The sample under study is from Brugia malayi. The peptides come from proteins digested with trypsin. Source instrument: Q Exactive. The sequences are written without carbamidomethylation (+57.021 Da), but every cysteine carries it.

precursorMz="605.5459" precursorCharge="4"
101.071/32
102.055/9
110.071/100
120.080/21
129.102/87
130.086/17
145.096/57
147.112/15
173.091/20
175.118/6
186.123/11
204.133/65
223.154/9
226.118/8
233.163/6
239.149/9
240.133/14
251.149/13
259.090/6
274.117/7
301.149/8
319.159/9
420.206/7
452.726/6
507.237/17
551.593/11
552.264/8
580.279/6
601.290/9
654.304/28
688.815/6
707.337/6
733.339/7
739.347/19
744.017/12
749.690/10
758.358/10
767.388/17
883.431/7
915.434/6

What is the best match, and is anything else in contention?
- TAQKEELDKDDELHLFSTDGK | 99%

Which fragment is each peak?
101.071 [Q immonium] | 102.055 [E immonium] | 110.071 [H immonium] | 120.080 [F immonium] | 129.102 [y1-H2O] | 130.086 [y1-NH3] | 145.096 [a2] | 147.112 [y1] | 173.091 [b2] | 186.123 [y2-H2O] | 204.133 [y2] | 223.154 [LH-CO internal] | 251.149 [LH internal] | 259.090 [EE internal] | 301.149 [b3] | 319.159 [y3] | 420.206 [y4] | 452.726 [y8++] | 507.237 [y5] | 551.593 [b14+++] | 580.279 [y20++++] | 601.290 [precursor-NH3++++] | 654.304 [y6] | 688.815 [y12++] | 739.347 [b19+++] | 749.690 [y19+++] | 758.358 [b13++] | 767.388 [y7] | 883.431 [b15++] | 915.434 [b8]